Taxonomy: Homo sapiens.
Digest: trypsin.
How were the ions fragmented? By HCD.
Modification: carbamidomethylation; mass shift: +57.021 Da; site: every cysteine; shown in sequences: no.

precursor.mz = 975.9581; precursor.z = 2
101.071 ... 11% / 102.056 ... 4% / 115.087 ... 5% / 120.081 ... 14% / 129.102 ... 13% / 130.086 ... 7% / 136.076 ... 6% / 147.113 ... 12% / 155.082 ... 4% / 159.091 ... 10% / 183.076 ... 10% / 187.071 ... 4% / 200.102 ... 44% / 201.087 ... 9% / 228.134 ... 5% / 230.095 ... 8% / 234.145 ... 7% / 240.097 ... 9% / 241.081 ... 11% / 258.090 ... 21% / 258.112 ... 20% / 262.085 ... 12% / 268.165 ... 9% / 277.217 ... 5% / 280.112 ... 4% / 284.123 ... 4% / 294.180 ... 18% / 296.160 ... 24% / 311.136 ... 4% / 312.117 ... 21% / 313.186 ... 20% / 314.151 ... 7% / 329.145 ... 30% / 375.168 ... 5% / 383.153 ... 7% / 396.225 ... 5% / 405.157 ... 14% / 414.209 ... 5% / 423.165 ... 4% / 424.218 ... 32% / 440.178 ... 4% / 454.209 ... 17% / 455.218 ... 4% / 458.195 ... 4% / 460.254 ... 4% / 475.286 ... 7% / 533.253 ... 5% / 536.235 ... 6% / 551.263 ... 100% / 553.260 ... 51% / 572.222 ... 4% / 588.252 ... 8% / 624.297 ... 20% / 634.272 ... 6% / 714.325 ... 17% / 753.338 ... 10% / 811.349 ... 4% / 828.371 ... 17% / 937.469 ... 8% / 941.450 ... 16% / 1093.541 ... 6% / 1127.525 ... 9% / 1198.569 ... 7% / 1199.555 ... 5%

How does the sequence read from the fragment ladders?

Precursor m/z = 975.9581, charge = 2+, neutral mass = 1949.902 Da.

The y ladder begins at 19.018 (water plus a proton) and is read from the C-terminus:
y1 147.113: +128.095 = K
y2 294.180: +147.067 = F
y3 454.209: +160.029 = C(+57.02)
y4 551.263: +97.054 = P
y5 714.325: +163.062 = Y
y6 828.371: +114.046 = N
y7 941.450: +113.079 = L/I
y8 1127.525: +186.075 = W
y9 1198.569: +71.044 = A
Step from the last y ion to MH+: 752.34 = an unassigned stretch

b series (read from the N-terminus; start 1.007, a proton):
b(n) 296.160: +295.153 = an unassigned stretch
b(n) 424.218: +128.058 = Q
b(n) 553.260: +129.042 = E
b(n) 624.297: +71.037 = A
b(n) 753.338: +129.041 = E

What the steps support is <295.153>QEAEAWLNYPCFK; they leave the rest open. Any L could be I.

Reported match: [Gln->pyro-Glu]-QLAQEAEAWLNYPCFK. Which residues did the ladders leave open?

295.153: [Gln->pyro-Glu]-QLA, 295.153 by calculation
The peptide's calculated mass is 1949.898 Da.

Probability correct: 99%
Peak labels:
- 101.071: Q immonium
- 102.056: E immonium
- 120.081: F immonium
- 129.102: y1-H2O
- 130.086: y1-NH3
- 136.076: Y immonium
- 147.113: y1
- 159.091: W immonium
- 183.076: EA-H2O internal
- 200.102: AQ internal
- 201.087: EA internal
- 228.134: LN internal
- 230.095: PC-CO internal
- 258.090: PC internal
- 268.165: a3
- 294.180: y2
- 296.160: b3
- 311.136: AQE-H2O internal
- 313.186: LAQ internal
- 329.145: AQE internal
- 375.168: NYP internal
- 396.225: a4
- 405.157: PCF internal
- 414.209: WLN internal
- 424.218: b4
- 454.209: y3
- 533.253: y4-H2O
- 536.235: b5-NH3
- 551.263: y4
- 553.260: b5
- 624.297: b6
- 714.325: y5
- 753.338: b7
- 811.349: y6-NH3
- 828.371: y6
- 941.450: y7
- 1127.525: y8
- 1198.569: y9